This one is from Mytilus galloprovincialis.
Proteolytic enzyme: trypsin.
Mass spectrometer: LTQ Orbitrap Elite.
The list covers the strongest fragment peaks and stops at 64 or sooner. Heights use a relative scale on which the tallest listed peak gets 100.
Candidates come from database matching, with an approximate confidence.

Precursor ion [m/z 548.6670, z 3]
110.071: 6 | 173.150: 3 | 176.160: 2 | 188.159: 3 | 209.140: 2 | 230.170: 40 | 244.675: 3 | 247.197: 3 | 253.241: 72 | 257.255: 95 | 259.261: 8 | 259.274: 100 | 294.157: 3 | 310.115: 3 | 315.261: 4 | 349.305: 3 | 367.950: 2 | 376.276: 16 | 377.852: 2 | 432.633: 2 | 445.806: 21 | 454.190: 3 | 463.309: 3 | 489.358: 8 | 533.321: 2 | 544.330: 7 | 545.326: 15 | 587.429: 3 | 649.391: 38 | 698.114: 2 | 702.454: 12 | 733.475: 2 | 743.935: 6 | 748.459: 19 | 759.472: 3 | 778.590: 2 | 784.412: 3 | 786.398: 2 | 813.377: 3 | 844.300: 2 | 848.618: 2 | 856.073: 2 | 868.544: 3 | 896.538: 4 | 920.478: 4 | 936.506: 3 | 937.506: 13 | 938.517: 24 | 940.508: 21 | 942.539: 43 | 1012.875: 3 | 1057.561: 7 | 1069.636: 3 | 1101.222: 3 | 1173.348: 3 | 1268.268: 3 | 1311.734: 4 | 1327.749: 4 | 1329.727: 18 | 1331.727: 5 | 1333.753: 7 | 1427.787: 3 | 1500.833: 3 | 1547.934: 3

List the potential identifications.
[TMT6plex]-K[TMT6plex]N[Deamidated]GHVC[Carbamidomethyl]IK[TMT6plex]
Reliability: high, 99%
Alternatives: none

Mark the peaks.
376.276 = y1; 489.358 = y2; 649.391 = y3; 748.459 = y4; 942.539 = y6; 1057.561 = y7; 587.429 = b1; 702.454 = b2; 759.472 = b3; 896.538 = b4; 868.544 = a4; 294.157 = int GHV; 310.115 = int N[Deamidated]GH; 454.190 = int GHVC[Carbamidomethyl]; 110.071 = H immonium; 230.170 = whole tag

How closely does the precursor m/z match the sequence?
Calc. m/z 548.6672, error -0.3 ppm.

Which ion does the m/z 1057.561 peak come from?
Peak at m/z 1057.561, assigned y7: the last 7 residues (NGHVCIK), charge 1+.